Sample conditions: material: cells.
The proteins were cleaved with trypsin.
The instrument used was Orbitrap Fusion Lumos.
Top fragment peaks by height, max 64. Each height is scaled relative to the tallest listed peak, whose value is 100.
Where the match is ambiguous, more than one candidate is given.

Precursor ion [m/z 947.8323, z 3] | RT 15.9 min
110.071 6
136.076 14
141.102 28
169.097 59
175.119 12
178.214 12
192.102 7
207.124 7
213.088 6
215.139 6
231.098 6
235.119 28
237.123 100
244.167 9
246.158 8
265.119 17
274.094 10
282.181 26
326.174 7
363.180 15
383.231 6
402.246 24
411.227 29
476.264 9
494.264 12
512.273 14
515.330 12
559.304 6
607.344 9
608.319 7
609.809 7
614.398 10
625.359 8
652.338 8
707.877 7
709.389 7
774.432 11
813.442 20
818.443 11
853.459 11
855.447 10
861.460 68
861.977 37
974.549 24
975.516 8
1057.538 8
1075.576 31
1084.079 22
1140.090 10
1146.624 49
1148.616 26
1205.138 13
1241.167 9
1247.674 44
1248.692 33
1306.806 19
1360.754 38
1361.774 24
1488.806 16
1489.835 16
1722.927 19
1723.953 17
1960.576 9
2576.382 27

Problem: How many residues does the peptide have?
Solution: The peptide has 26 residues.

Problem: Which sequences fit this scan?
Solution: TYPALETLTEPHQLTATLSC[Carbamidomethyl]VIGVAR [very high]

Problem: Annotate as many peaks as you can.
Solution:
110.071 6 H immonium
136.076 14 Y immonium
141.102 28 internal PA-CO
169.097 59 internal PA
175.119 12 y1
178.214 12 ?
192.102 7 ?
207.124 7 internal PH-CO
213.088 6 internal ET-H2O
215.139 6 internal TL
231.098 6 internal ET
235.119 28 internal PH
237.123 100 a2
244.167 9 ?
246.158 8 y2
265.119 17 b2
274.094 10 ?
282.181 26 internal PAL
326.174 7 ?
363.180 15 internal PHQ
383.231 6 ?
402.246 24 y4
411.227 29 internal PALE
476.264 9 internal PHQL
494.264 12 ?
512.273 14 internal PALET
515.330 12 y5
559.304 6 ?
607.344 9 ?
608.319 7 ?
609.809 7 ?
614.398 10 y6
625.359 8 internal PALETL
652.338 8 ?
707.877 7 ?
709.389 7 ?
774.432 11 y7
813.442 20 y15(2+)
818.443 11 ?
853.459 11 y16-NH3(2+)
855.447 10 ?
861.460 68 y8
861.977 37 y16(2+)
974.549 24 y9
975.516 8 ?
1057.538 8 ?
1075.576 31 y10
1084.079 22 y20(2+)
1140.090 10 y21-NH3(2+)
1146.624 49 y11
1148.616 26 y21(2+)
1205.138 13 y22(2+)
1241.167 9 ?
1247.674 44 y12
1248.692 33 ?
1306.806 19 ?
1360.754 38 y13
1361.774 24 ?
1488.806 16 y14
1489.835 16 ?
1722.927 19 y16
1723.953 17 ?
1960.576 9 ?
2576.382 27 ?

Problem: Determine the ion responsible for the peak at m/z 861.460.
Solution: The signal at m/z 861.460 is annotated y8: the last 8 residues (SCVIGVAR), charge 1+.

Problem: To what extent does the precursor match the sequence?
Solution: The deviation from the calculated m/z of 947.8320 is +0.3 ppm.